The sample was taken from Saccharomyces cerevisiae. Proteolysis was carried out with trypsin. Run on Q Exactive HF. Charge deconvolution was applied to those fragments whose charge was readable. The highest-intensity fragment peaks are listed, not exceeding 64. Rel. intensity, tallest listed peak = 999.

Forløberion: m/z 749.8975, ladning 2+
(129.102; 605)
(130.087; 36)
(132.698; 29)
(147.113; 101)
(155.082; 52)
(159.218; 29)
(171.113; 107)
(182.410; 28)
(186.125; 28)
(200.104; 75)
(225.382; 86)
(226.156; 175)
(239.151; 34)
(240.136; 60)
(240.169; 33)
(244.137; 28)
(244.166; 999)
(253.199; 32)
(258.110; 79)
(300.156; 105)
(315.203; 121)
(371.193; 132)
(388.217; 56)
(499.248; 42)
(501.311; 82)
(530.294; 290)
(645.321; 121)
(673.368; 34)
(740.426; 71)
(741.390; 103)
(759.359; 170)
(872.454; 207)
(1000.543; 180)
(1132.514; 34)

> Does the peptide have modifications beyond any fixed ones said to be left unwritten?
Modifications to report: none.

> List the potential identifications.
LGEAQKLNDSQAPK, 0.99

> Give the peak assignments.
ion	m/z
y(1)	147.113
y(2)	244.166
y(3)	315.203
y(5)	530.294
y(6)	645.321
y(7)	759.359
y(8)	872.454
y(9)	1000.543
b(2)	171.113
b(3)	300.156
b(4)	371.193
b(5)	499.248
b(7)	740.426
y(1)-H2O	129.102
y(1)-NH3	130.087
y(2)-H2O	226.156
parent-NH3²⁺	741.390
internal-AQ	200.104
internal-GEA	258.110

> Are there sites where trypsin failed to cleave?
1 (after K6).